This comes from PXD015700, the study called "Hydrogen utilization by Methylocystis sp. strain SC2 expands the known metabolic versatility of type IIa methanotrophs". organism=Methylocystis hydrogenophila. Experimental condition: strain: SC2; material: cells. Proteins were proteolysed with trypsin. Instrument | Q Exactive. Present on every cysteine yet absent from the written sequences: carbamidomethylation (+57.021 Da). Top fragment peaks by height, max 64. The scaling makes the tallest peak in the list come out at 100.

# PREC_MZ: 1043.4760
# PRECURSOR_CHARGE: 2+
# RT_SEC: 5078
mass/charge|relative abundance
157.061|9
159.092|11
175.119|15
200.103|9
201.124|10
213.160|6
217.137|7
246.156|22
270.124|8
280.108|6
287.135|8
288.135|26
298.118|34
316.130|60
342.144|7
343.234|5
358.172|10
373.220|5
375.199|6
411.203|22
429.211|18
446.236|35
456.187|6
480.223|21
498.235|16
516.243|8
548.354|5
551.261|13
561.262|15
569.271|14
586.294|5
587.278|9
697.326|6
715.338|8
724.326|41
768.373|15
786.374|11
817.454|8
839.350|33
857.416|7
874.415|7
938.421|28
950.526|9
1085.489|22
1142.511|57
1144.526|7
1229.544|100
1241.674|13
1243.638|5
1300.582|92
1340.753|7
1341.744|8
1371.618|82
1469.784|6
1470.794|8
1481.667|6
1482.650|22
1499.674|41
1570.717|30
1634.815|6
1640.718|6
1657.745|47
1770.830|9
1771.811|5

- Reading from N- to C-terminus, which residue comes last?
  Arginine, symbol R.

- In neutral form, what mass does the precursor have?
  The value is 2084.937 Da, the product of (m/z − 1.00728) and 2.

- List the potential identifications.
  EWLSAQAASGFVDYDAEAR
ID confidence: 99%

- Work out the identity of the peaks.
  175.119 (y1) | 246.156 (y2) | 375.199 (y3) | 446.236 (y4) | 561.262 (y5) | 724.326 (y6) | 839.350 (y7) | 938.421 (y8) | 1085.489 (y9) | 1142.511 (y10) | 1229.544 (y11) | 1300.582 (y12) | 1371.618 (y13) | 1499.674 (y14) | 1570.717 (y15) | 1657.745 (y16) | 1770.830 (y17) | 316.130 (b2) | 429.211 (b3) | 516.243 (b4) | 587.278 (b5) | 715.338 (b6) | 786.374 (b7) | 857.416 (b8) | 1640.718 (b15) | 358.172 (y3-NH3) | 1481.667 (y14-H2O) | 1482.650 (y14-NH3) | 298.118 (b2-H2O) | 411.203 (b3-H2O) | 498.235 (b4-H2O) | 569.271 (b5-H2O) | 697.326 (b6-H2O) | 768.373 (b7-H2O) | 288.135 (a2) | 200.103 (AQ internal) | 201.124 (LS internal) | 287.135 (SAQ internal) | 159.092 (W immonium)

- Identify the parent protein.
  Methyltransferase domain-containing protein (F7D13_09030, A0ABX6EI97, Methylocystis rosea), residues 63 to 81.

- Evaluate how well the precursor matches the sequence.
  Taking 1043.4793 as the calculated m/z, the error equals -3.1 ppm.

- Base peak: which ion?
  The ion at m/z 1229.544 is y11, corresponding to the last 11 residues (SGFVDYDAEAR), charge 1+.